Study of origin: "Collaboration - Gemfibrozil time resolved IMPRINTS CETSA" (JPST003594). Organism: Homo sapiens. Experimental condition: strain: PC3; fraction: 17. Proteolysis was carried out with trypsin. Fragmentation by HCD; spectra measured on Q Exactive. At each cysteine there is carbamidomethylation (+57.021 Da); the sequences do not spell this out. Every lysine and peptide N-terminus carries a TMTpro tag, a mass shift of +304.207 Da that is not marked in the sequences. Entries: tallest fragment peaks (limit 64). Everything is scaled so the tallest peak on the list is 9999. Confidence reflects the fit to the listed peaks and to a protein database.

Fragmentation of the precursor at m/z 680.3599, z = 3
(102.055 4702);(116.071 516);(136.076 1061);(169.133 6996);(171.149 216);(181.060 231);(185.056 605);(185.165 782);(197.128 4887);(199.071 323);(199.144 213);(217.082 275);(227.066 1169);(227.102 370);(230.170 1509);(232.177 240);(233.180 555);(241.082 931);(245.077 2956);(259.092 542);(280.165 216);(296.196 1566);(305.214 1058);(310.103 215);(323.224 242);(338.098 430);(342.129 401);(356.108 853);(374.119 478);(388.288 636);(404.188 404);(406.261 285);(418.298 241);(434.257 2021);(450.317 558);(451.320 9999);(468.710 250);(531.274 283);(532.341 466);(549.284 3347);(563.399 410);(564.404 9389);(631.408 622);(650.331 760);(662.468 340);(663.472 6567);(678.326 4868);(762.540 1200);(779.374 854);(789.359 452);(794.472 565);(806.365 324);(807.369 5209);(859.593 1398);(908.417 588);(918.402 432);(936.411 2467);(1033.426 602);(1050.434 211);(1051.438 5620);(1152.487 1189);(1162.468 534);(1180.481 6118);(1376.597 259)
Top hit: EDEEEDEPVVIK - near certain, 99%
Chemical formula: C76[13C]14H145N15[15N]4O33 | Theoretical neutral mass: 2038.0603 Da | Share of listed intensity explained: 89% | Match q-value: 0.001 | From protein: Targeting protein for Xklp2 (TPX2, Q9ULW0) | Residues: 501-512 | Taxon: Homo sapiens | Measured neutral mass: 2038.058 Da
Assigned peaks: y1 at 451.320, y2 at 564.404, y3 at 663.472, y4 at 762.540, y5 at 859.593, b1 at 434.257, b2 at 549.284, b3 at 678.326, b4 at 807.369, b5 at 936.411, b6 at 1051.438, b7 at 1180.481, b9 at 1376.597, b2-18 at 531.274, b4-18 at 789.359, b5-18 at 918.402, b6-18 at 1033.426, b7-18 at 1162.468, a1 at 406.261, a3 at 650.331, a4 at 779.374, a5 at 908.417, a7 at 1152.487, int. PV-28 at 169.133, int. VV-28 at 171.149, int. PV at 197.128, int. VV at 199.144, int. DE-28 at 217.082, int. DE-18 at 227.066, int. EP at 227.102, int. EE-18 at 241.082, int. DE at 245.077, int. EE at 259.092, int. PVV at 296.196, int. DEP at 342.129, int. DEE-18 at 356.108, int. DEE at 374.119, immonium E at 102.055, tag ion at 305.214